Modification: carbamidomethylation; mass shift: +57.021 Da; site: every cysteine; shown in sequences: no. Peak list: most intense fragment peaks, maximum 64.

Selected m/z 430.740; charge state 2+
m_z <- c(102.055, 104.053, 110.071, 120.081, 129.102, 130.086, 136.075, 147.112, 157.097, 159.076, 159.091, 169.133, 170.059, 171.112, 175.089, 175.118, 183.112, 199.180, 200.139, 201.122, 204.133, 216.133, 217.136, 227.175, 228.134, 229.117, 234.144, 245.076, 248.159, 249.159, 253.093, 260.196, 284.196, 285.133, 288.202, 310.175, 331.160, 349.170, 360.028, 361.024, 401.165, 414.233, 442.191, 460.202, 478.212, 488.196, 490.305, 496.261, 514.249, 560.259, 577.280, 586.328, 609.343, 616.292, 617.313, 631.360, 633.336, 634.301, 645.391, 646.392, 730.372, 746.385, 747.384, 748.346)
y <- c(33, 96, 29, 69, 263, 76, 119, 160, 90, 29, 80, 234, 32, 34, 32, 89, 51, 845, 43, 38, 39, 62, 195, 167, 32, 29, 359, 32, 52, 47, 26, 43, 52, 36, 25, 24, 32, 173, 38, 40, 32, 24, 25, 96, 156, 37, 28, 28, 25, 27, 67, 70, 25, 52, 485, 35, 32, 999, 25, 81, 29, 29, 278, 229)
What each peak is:
147.112,y1
234.144,y2
349.170,y3
478.212,y4
577.280,y5
634.301,y6
747.384,y7
227.175,b2
284.196,b3
129.102,y1-H2O
130.086,y1-NH3
216.133,y2-H2O
331.160,y3-H2O
460.202,y4-H2O
560.259,y5-NH3
616.292,y6-H2O
199.180,a2
157.097,internal GV
171.112,internal LG
201.122,internal VE-CO
229.117,internal VE
245.076,internal ED
401.165,internal GVED
102.055,E immonium
Sequences that fit:
#1 LLGVEDSK [99%]
Formula: C37H65N9O14 | Share of listed intensity explained: 61% | Bond coverage: 7 of 7 | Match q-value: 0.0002 | Source protein: von Willebrand factor A domain-containing protein 7-like (LOC116294290, A0A6P8HRI4) | Position in protein: 170-177 | Residues whose order the peaks leave open: none

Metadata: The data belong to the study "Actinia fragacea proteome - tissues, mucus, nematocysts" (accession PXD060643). The sample is from Actinia fragacea. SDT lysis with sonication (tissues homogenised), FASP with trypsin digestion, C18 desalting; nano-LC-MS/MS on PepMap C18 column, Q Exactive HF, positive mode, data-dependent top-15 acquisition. Digestion was done with trypsin. The measurements were made on Q Exactive HF.